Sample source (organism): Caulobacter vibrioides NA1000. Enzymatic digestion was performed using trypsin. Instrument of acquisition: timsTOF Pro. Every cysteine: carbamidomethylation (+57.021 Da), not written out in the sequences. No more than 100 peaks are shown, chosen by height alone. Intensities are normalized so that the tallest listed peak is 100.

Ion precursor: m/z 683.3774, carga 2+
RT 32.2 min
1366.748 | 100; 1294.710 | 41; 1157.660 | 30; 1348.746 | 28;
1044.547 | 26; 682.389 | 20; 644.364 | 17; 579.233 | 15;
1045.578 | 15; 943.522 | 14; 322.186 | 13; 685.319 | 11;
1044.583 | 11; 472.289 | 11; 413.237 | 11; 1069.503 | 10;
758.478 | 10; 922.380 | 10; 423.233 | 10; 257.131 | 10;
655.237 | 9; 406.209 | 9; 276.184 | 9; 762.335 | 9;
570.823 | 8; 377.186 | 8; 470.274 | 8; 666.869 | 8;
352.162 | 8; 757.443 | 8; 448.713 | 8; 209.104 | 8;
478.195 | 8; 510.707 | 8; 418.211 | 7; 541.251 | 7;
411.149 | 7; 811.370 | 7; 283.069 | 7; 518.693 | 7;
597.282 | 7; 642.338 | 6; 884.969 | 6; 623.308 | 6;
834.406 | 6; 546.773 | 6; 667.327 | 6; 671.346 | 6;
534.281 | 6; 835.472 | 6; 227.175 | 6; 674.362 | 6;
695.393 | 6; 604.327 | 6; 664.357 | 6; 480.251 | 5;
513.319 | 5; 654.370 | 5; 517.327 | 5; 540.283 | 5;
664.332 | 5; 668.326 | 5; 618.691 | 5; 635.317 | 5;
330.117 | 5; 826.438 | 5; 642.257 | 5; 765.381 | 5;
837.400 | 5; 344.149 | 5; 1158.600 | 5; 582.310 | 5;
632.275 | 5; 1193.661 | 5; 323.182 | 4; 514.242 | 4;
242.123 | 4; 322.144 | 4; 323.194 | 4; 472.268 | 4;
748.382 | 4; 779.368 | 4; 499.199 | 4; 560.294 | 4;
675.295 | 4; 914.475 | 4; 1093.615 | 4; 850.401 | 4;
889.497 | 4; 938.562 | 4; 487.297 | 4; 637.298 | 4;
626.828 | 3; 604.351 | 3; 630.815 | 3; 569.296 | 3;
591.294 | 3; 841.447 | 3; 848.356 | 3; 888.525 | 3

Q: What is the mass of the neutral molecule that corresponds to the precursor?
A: 1364.740 Da, i.e. (m/z − 1.00728) × 2.

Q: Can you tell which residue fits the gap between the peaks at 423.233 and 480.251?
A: The spacing of 57.018 matches glycine (G), whose residue mass is 57.021.

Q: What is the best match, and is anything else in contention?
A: AHLTGELLIGGER
Confidence: very strong, 99%

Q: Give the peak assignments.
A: 1294.71: y12, 1157.66: y11, 644.36: y6, 1045.58: y10 iso1, 943.52: y9, 322.19: b3, 1044.58: y10, 413.24: internal-GELL, 423.23: b4, 570.82: y11-NH3++, 757.44: y7, 209.10: b2, 418.21: y4, 835.47: b8, 674.36: parent-H2O++, 480.25: b5, 472.27: y9++, 591.29: b6-H2O

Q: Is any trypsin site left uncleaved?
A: Zero.

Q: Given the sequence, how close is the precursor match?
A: theoretical_mz=683.3779; error=-0.7 ppm.

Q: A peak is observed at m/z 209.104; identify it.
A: m/z 209.104 is labelled b2, which refers to the first 2 residues (AH), charge 1+.